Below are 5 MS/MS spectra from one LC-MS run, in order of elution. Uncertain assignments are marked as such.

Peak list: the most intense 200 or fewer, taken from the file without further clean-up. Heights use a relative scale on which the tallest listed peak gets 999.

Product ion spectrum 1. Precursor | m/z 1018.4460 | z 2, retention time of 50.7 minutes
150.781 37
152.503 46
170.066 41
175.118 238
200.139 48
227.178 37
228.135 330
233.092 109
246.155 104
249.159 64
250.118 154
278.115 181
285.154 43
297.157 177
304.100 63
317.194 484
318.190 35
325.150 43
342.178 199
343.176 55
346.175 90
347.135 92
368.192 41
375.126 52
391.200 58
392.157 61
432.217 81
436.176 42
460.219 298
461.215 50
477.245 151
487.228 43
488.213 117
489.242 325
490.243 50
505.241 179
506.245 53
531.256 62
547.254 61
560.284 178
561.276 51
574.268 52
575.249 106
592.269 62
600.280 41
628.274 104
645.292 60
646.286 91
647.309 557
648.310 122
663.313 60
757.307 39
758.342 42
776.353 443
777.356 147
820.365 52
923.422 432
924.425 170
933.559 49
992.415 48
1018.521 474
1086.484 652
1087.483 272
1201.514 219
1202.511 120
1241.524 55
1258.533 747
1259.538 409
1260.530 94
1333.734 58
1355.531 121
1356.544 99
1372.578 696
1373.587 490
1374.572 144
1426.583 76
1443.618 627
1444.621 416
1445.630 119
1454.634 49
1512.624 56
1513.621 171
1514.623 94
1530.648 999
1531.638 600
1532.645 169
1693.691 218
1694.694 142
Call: GGLNYSANGDYFESAGDAAR at M+1 (0.99)
Modified residues: none | Molecular formula: C86H123N25O33 | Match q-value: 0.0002 | Order not shown by the fragments: G1-L3
Peak annotations: 175.118 [y1], 246.155 [y2], 317.194 [y3], 432.217 [y4], 489.242 [y5], 560.284 [y6], 647.309 [y7], 776.353 [y8], 923.422 [y9], 1086.484 [y10], 1201.514 [y11], 1258.533 [y12], 1372.578 [y13], 1443.618 [y14], 1530.648 [y15], 1693.691 [y16], 228.135 [b3], 342.178 [b4], 505.241 [b5], 592.269 [b6], 663.313 [b7], 758.342 [y8-H2O], 1426.583 [y14-NH3], 1512.624 [y15-H2O], 1513.621 [y15-NH3], 757.307 [y15-NH3^2], 325.150 [b4-NH3], 487.228 [b5-H2O], 488.213 [b5-NH3], 574.268 [b6-H2O], 575.249 [b6-NH3], 645.292 [b7-H2O], 646.286 [b7-NH3], 1241.524 [b12-H2O], 200.139 [a3], 477.245 [a5], 250.118 [int(NY-CO)], 278.115 [int(NY)], 285.154 [int(GLN)], 391.200 [int(LNY)], 490.243 [y5 isotope], 506.245 [b5 isotope], 648.310 [y7 isotope], 777.356 [y8 isotope], 924.425 [y9 isotope], 1087.483 [y10 isotope], 1202.511 [y11 isotope], 1259.538 [y12 isotope], 1373.587 [y13 isotope], 1444.621 [y14 isotope], 1445.630 [y14 2nd isotope], 1514.623 [y15-NH3 isotope], 1531.638 [y15 isotope], 1532.645 [y15 2nd isotope], 1694.694 [y16 isotope]

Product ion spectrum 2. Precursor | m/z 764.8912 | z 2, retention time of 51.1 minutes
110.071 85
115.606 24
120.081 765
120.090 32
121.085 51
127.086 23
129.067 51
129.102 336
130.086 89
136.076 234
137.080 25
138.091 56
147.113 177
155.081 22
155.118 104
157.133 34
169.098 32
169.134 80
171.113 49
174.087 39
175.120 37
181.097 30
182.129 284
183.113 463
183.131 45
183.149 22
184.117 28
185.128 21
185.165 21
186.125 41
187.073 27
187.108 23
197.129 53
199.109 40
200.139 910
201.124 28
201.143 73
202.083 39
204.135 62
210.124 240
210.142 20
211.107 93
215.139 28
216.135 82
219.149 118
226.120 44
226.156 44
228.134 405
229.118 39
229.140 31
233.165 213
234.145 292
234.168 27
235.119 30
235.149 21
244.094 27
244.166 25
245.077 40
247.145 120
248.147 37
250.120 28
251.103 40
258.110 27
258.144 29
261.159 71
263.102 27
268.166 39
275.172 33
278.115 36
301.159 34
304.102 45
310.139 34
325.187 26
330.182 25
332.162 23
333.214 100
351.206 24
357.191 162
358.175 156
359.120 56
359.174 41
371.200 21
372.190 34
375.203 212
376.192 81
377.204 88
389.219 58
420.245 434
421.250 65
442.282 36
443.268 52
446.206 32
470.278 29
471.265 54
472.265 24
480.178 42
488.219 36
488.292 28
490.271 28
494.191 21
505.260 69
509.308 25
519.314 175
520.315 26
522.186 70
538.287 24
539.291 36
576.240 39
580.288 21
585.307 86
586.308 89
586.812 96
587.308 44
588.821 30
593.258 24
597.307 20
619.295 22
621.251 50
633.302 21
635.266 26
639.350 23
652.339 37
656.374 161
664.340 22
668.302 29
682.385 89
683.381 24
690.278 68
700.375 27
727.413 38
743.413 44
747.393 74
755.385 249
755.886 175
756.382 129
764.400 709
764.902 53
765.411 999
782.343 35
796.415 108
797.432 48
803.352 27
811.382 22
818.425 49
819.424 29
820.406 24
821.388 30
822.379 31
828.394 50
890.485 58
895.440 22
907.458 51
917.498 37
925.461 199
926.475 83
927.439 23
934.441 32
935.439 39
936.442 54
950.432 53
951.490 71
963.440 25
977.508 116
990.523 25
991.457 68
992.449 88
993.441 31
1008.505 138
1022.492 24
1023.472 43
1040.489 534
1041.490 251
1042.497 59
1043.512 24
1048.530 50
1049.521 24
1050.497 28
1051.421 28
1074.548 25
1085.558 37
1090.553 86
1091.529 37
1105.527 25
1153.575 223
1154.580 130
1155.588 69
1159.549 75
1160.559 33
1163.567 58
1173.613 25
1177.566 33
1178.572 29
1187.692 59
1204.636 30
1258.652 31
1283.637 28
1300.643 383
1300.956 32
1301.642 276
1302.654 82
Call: QVFIDENYVSVSK at M+1 (0.99)
Modified residues: none | Molecular formula: C69H106N16O23 | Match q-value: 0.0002 | Order not shown by the fragments: Q1-V2, N7-Y8
Peak annotations: 147.113 [y1], 234.145 [y2], 333.214 [y3], 420.245 [y4], 519.314 [y5], 796.415 [y7], 925.461 [y8], 1040.489 [y9], 1153.575 [y10], 1300.643 [y11], 228.134 [b2], 375.203 [b3], 129.102 [y1-H2O], 130.086 [y1-NH3], 216.135 [y2-H2O], 907.458 [y8-H2O], 1023.472 [y9-NH3], 210.124 [b2-H2O], 211.107 [b2-NH3], 357.191 [b3-H2O], 358.175 [b3-NH3], 470.278 [b4-H2O], 471.265 [b4-NH3], 585.307 [b5-H2O], 828.394 [b7-H2O], 991.457 [b8-H2O], 200.139 [a2], 755.385 [p-H2O^2], 169.098 [int(VS-H2O)], 187.108 [int(VS)], 201.124 [int(ID-CO)], 219.149 [int(VF-CO)], 229.118 [int(ID)], 233.165 [int(FI-CO)], 244.094 [int(EN)], 245.077 [int(DE)], 247.145 [int(VF)], 250.120 [int(NY-CO)], 261.159 [int(FI)], 278.115 [int(NY)], 359.120 [int(DEN)], 522.186 [int(DENY)], 120.081 [imm. F], 136.076 [imm. Y], 121.085 [imm. F isotope], 137.080 [imm. Y isotope], 201.143 [a2 isotope], 229.140 [b2 isotope], 234.168 [int(FI-CO) isotope], 235.149 [y2 isotope], 248.147 [int(VF) isotope], 421.250 [y4 isotope], 472.265 [b4-NH3 isotope], 520.315 [y5 isotope], 586.308 [b5-H2O isotope], 587.308 [b5-H2O 2nd isotope], 755.886 [p-H2O^2 isotope], 756.382 [p-H2O^2 2nd isotope], 1041.490 [y9 isotope], 1042.497 [y9 2nd isotope], 1154.580 [y10 isotope], 1155.588 [y10 2nd isotope], 1301.642 [y11 isotope], 1302.654 [y11 2nd isotope]

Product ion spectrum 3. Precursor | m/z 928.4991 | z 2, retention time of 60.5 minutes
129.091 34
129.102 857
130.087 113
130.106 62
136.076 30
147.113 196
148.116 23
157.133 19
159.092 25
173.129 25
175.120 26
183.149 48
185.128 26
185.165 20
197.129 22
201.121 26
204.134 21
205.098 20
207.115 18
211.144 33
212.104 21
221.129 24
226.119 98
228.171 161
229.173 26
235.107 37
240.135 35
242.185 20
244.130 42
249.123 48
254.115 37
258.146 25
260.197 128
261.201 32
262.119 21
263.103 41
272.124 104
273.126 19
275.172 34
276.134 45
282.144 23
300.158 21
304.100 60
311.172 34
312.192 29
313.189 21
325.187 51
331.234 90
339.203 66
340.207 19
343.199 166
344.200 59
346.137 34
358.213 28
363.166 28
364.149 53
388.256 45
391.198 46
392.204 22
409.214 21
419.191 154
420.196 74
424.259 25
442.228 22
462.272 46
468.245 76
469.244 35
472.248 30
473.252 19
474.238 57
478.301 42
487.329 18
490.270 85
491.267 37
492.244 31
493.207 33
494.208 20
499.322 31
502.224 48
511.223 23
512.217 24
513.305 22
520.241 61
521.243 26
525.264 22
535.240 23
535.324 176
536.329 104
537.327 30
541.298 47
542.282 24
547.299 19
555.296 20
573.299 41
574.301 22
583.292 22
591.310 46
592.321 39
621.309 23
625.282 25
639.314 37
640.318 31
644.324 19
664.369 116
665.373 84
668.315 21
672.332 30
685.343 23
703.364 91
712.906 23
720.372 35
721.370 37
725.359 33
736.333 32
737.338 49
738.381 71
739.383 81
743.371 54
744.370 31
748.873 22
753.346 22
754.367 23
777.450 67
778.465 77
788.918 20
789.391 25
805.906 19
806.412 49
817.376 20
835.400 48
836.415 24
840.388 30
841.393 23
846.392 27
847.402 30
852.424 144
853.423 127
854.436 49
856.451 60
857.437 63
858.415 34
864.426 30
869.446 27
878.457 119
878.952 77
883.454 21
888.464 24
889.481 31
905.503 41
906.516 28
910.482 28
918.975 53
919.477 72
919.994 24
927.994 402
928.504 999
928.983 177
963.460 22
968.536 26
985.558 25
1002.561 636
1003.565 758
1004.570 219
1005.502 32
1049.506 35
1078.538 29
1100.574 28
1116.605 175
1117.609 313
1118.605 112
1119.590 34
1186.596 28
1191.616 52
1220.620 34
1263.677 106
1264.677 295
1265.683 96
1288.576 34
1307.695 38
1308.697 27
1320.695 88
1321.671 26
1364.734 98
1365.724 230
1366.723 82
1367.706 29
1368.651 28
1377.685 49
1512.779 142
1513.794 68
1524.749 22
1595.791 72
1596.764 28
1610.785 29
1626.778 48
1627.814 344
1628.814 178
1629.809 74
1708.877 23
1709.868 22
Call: VKDFTFNPQLEGFAIK at M+2 (0.70) / VKDFTFN[+0.9840]PQLEGFAIK at M+1 (0.25)
The 1 Da shift has two readings: isotope or deamidation.
Peak annotations (best match): 147.113 [y1], 260.197 [y2], 331.234 [y3], 478.301 [y4], 535.324 [y5], 664.369 [y6], 777.450 [y7], 905.503 [y8], 1002.561 [y9], 1116.605 [y10], 1263.677 [y11], 1364.734 [y12], 228.171 [b2], 343.199 [b3], 490.270 [b4], 591.310 [b5], 738.381 [b6], 852.424 [b7], 129.102 [y1-H2O], 130.087 [y1-NH3], 242.185 [y2-H2O], 869.446 [y15-NH3^2], 211.144 [b2-NH3], 325.187 [b3-H2O], 573.299 [b5-H2O], 720.372 [b6-H2O], 835.400 [b7-NH3], 789.391 [b14-NH3^2], 462.272 [a4], 918.975 [p-NH3^2], 276.134 [int(GFA)], 282.144 [int(LEG-H2O)], 300.158 [int(LEG)], 339.203 [int(PQL)], 346.137 [int(DFT-H2O)], 363.166 [int(TFN)], 364.149 [int(DFT)], 391.198 [int(KDF)], 468.245 [int(PQLE)], 492.244 [int(KDFT)], 525.264 [int(PQLEG)], 672.332 [int(PQLEGF)], 130.106 [y1-H2O isotope], 148.116 [y1 isotope], 229.173 [b2 isotope], 261.201 [y2 isotope], 340.207 [int(PQL) isotope], 344.200 [b3 isotope], 392.204 [int(KDF) isotope], 469.244 [int(PQLE) isotope], 536.329 [y5 isotope], 574.301 [b5-H2O isotope], 665.373 [y6 isotope], 721.370 [b6-H2O isotope], 739.383 [b6 isotope], 853.423 [b7 isotope], 919.477 [p-NH3^2 isotope], 1003.565 [y9 isotope], 1004.570 [y9 2nd isotope], 1117.609 [y10 isotope], 1118.605 [y10 2nd isotope], 1264.677 [y11 isotope], 1265.683 [y11 2nd isotope]

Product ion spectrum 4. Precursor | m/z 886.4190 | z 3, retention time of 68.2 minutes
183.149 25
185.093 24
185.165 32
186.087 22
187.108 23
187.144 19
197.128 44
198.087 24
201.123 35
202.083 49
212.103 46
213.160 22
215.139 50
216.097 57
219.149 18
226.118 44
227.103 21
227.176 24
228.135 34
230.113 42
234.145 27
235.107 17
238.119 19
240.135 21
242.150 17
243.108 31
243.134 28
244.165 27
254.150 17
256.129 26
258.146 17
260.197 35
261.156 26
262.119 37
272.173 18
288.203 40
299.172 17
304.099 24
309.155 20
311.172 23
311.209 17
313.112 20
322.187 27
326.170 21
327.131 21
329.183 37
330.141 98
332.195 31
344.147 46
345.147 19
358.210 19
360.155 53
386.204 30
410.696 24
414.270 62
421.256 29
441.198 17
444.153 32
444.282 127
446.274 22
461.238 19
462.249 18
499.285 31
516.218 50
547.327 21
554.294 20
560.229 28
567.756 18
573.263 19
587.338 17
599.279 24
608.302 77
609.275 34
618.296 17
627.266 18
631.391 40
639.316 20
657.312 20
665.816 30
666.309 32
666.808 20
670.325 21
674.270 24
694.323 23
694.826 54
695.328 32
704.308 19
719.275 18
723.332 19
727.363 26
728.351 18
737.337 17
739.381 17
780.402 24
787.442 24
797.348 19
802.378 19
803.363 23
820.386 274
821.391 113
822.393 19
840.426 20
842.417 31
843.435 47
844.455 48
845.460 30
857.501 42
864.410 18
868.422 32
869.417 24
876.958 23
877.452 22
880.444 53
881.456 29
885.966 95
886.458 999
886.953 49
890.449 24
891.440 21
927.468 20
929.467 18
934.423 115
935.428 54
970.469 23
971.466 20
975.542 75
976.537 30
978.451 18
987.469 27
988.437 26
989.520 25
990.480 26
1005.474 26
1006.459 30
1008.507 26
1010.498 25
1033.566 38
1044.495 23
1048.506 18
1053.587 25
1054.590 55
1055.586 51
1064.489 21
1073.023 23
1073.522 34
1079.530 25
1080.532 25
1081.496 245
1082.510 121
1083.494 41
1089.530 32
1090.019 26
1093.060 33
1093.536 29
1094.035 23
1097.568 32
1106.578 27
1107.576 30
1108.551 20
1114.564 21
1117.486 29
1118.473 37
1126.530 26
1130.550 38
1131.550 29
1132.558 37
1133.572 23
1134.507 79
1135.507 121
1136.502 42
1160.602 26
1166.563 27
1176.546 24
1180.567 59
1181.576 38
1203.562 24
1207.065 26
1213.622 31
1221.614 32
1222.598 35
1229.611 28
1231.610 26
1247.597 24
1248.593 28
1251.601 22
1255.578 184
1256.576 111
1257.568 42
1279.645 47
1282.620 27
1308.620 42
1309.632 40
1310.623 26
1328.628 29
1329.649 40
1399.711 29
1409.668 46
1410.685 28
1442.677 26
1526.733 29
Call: VASQINDNYEITGAVFNPDFEANK at M+1 (0.55) / VASQINDN[+0.9840]YEITGAVFNPDFEANK (0.15) / VASQIN[+0.9840]DNYEITGAVFNPDFEANK (0.10)
Peak annotations (best match): 261.156 [y2], 332.195 [y3], 461.238 [y4], 608.302 [y5], 723.332 [y6], 820.386 [y7], 410.696 [y7^2], 934.423 [y8], 1081.496 [y9], 1180.567 [y10], 1251.601 [y11], 1308.620 [y12], 1409.668 [y13], 258.146 [b3], 386.204 [b4], 499.285 [b5], 728.351 [b7], 1005.474 [b9], 1134.507 [b10], 1247.597 [b11], 802.378 [y7-H2O], 803.363 [y7-NH3], 240.135 [b3-H2O], 987.469 [b9-H2O], 988.437 [b9-NH3], 1117.486 [b10-NH3], 358.210 [a4], 1328.628 [p^2], 212.103 [int(TGA-H2O)], 228.135 [int(GAV)], 230.113 [int(TGA)], 311.172 [int(SQI-H2O)], 327.131 [int(NPD)], 329.183 [int(SQI)], 360.155 [int(PDF)], 821.391 [y7 isotope], 822.393 [y7 2nd isotope], 935.428 [y8 isotope], 1135.507 [b10 isotope], 1136.502 [b10 2nd isotope], 1181.576 [y10 isotope], 1248.593 [b11 isotope], 1309.632 [y12 isotope]

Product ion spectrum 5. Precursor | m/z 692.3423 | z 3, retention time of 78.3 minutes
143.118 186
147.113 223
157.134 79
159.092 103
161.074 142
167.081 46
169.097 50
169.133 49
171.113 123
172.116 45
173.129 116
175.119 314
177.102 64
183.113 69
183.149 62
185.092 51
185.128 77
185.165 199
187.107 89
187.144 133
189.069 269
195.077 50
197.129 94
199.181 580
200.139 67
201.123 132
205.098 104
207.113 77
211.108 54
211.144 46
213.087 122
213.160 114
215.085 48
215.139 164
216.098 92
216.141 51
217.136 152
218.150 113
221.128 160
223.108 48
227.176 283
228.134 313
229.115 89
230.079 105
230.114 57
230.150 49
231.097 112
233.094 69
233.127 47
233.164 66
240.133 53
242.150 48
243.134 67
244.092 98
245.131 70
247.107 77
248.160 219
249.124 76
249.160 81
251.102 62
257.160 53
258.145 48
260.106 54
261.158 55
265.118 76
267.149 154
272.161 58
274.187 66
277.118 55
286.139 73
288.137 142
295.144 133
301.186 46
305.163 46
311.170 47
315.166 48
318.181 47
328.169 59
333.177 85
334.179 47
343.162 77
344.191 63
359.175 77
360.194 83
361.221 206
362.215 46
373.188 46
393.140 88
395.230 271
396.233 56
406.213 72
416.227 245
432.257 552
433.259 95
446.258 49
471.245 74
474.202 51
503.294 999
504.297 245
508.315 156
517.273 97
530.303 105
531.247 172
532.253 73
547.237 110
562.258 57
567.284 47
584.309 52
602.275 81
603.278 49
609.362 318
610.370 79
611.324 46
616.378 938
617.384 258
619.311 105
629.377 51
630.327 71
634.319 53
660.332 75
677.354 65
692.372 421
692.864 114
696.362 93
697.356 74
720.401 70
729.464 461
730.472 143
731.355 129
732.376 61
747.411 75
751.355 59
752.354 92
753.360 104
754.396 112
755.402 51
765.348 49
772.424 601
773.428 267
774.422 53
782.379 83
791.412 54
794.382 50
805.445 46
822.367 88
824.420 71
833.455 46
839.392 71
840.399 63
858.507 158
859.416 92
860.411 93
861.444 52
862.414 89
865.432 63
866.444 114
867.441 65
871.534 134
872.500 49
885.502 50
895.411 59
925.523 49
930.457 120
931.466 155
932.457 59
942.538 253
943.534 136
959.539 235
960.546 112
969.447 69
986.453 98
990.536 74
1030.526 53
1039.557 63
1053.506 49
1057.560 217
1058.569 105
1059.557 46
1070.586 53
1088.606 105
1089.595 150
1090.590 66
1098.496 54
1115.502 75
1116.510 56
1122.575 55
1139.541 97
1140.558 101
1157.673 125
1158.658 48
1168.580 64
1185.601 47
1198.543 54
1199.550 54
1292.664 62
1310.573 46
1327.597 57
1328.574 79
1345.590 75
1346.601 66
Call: GMVQMLNDQDGLYTLFTK at M+1 (0.95)
Modified residues: none | Molecular formula: C91H144N22O29S2 | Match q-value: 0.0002 | Order not shown by the fragments: G1-M2, Q4-M5, L6-Q9
Peak annotations: 147.113 [y1], 248.160 [y2], 395.230 [y3], 508.315 [y4], 609.362 [y5], 772.424 [y6], 885.502 [y7], 942.538 [y8], 1057.560 [y9], 189.069 [b2], 288.137 [b3], 547.237 [b5], 230.150 [y2-H2O], 1039.557 [y9-H2O], 1168.580 [y10-NH3], 584.309 [y10-H2O^2], 161.074 [a2], 396.233 [y3 isotope], 610.370 [y5 isotope], 773.428 [y6 isotope], 943.534 [y8 isotope], 1058.569 [y9 isotope]

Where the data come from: Organism: Maribacter sp. MAR_2009_72. The study asks how particle-associated Maribacter strains degrade laminarin without a canonical polysaccharide utilization locus. Maribacter sp. MAR_2009_72 was grown on limiting casamino acids alone or with added laminarin, glucose or galactose, in triplicate cultures, and whole-cell proteomes were compared. Conditions of this sample: strain: MAR_2009_72 (DSM 29384); material: cells; medium: HaHa_100V with 0.3 g/L casamino acids; treatment: galactose; dose: 2 g/L; time: harvest at OD600 0.25. Proteolysis: trypsin. The spectra come from Q Exactive HF, and fragmentation was by HCD.